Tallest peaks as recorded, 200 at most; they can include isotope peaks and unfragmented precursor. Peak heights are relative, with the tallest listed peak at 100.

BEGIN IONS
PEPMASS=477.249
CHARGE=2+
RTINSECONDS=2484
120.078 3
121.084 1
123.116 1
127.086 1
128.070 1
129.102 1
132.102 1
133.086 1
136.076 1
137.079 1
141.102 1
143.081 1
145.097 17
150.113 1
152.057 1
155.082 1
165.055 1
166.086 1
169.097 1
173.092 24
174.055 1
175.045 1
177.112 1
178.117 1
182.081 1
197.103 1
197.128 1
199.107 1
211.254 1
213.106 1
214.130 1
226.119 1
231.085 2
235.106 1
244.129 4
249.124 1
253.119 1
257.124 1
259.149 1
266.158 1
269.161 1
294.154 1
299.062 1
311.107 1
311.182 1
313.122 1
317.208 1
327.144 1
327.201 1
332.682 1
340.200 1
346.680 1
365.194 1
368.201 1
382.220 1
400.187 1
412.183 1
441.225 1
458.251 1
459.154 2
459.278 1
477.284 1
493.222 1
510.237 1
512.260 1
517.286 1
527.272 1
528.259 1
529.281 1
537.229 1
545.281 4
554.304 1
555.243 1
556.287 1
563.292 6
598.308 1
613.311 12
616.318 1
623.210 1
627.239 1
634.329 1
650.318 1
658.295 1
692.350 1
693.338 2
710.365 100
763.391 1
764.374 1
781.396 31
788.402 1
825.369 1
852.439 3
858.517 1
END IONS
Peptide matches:
#1 TAAPGRFSF (99%)
Calculated monoisotopic mass: 952.4767 Da
Share of listed intensity explained: 85%
Bonds covered: 8 of 8
Protein match: dCTP pyrophosphatase 1 (DCTPP1, Q9H773)
Ion assignments:
m/z 710.365: y6
m/z 781.396: y7
m/z 173.092: b2
m/z 145.097: a2
m/z 613.311: y5
m/z 545.281: int(PGRFS)
m/z 244.129: b3
m/z 852.439: y8
m/z 693.338: y6-17
m/z 166.086: y1
m/z 311.182: int(PGR)
m/z 692.350: y6-18
m/z 763.391: y7-18
m/z 141.102: int(AP-28)
m/z 764.374: y7-17
m/z 253.119: y2
m/z 346.680: y6-18^2
m/z 556.287: y4
m/z 382.220: int(APGR)
m/z 458.251: int(PGRF)
m/z 169.097: int(AP)
m/z 788.402: b8
m/z 226.119: b3-18
m/z 155.082: b2-18
m/z 554.304: b6
m/z 143.081: int(AA)
m/z 214.130: int(GR)
m/z 400.187: y3
m/z 235.106: y2-18

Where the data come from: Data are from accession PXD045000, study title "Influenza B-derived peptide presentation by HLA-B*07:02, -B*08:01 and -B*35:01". The specimen is from Homo sapiens. The sample: strain: C1R.B*35:01; material: B-lymphoblastoid cells; genotype: transfected with HLA-B*35:01; treatment: uninfected; extract: HLA class I peptides immunopurified with W6/32 antibody; fraction: pool 9. The peptides were not produced by a protease digestion step. The peptides were measured on Q Exactive.